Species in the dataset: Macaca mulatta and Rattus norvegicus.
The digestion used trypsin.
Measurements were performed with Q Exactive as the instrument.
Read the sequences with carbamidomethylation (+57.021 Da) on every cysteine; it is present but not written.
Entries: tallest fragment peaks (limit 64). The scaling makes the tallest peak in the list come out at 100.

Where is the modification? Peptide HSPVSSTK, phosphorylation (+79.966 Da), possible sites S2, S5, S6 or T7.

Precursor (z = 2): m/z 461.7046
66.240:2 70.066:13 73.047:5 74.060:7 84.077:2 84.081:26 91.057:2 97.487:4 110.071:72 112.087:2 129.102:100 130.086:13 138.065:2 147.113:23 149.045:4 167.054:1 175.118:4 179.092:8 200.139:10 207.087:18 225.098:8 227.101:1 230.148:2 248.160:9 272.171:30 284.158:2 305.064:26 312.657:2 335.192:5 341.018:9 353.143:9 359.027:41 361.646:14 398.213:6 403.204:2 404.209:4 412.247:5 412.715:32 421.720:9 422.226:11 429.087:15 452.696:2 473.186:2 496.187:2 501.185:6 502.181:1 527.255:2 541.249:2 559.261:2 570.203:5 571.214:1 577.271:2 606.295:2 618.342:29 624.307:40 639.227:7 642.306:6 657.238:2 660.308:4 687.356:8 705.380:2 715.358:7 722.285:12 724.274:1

There is a fit between b2 at 305.064, y4 at 422.226 and y6 at 618.342 and S2, and none between b2 at 305.064, y4 at 422.226 and y6 at 618.342 and S5. Supporting ion data: b2 at 305.064, y4 at 422.226 and y6 at 618.342. Fit: S2, not S6. On the basis of b2 at 305.064, y4 at 422.226 and y6 at 618.342, the site that fits is S2, not T7. The residue carrying it is S2: HS[Phospho]PVSSTK.

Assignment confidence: very high, 99%
Peaks accounted for:
129.10 y1-18
110.07 H immonium
412.72 parent-98^2
618.34 y6
305.06 b2
84.08 K-17 immonium
147.11 y1
207.09 b2-98
130.09 y1-17
70.07 P immonium
422.23 y4
248.16 y2
74.06 T immonium
501.19 b4
570.20 b5-18
335.19 y3
404.21 y4-18
577.27 b6-98
403.20 b4-98
230.15 y2-18
657.24 b6-18
284.16 internal PVS
452.70 parent-18^2